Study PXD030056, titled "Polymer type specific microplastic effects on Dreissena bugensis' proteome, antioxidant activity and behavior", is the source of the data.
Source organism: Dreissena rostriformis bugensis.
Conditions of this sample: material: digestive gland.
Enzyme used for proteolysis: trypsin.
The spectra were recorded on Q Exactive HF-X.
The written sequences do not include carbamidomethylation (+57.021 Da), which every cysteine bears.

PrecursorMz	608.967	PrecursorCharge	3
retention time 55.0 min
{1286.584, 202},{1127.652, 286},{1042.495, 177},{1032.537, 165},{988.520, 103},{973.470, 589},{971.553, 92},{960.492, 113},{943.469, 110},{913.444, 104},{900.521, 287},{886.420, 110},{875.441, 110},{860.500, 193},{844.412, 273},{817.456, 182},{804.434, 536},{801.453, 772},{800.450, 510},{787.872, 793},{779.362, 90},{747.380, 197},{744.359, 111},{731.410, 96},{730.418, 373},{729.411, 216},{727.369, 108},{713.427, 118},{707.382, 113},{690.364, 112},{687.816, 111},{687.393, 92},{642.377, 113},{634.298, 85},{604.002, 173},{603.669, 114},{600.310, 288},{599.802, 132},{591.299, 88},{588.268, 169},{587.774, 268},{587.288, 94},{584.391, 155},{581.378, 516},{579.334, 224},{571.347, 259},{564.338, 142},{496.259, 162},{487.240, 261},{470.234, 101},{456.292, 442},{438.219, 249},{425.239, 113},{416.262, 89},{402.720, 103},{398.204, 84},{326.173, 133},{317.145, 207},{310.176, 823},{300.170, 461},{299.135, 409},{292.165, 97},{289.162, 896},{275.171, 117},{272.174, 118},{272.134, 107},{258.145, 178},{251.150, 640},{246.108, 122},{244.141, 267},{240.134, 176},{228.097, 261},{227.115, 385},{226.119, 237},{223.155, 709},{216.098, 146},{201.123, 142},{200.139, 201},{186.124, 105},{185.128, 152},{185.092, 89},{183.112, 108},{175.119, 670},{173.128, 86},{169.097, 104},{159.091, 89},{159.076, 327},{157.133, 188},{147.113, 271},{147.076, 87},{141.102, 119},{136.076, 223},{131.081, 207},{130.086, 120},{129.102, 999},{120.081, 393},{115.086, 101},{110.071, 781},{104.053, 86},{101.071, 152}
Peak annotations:
ion	m/z
y(1)	175.12
y(2)	289.16
y(7)	875.44
y(7)²⁺	438.22
y(10)²⁺	587.77
y(12)²⁺	687.82
y(13)²⁺	744.36
y(14)²⁺	787.87
y(15)²⁺	844.41
b(2)	251.15
b(6)²⁺	326.17
y(2)-NH3	272.13
y(14)-NH3²⁺	779.36
a(2)	223.16
H immonium	110.07
Candidate: HLSLAEPSDDRSLDNR (99%)
Mods: none
Calculated monoisotopic mass: 1823.8762 Da
Matched intensity: 25%
Bonds covered: 8 of 15
From protein: Serine palmitoyltransferase 1 (DPMN_073902, A0A9D4BL46)
Position in protein: 398-413
Probable co-eluting peptide: SRPELGSWER, 2+, precursor 608.81. Ions: b(2) 244.14, b(4) 470.23, y(5) 634.30, b(7) 727.37, y(6) 747.38, y(8) 973.47, b(9) 1042.50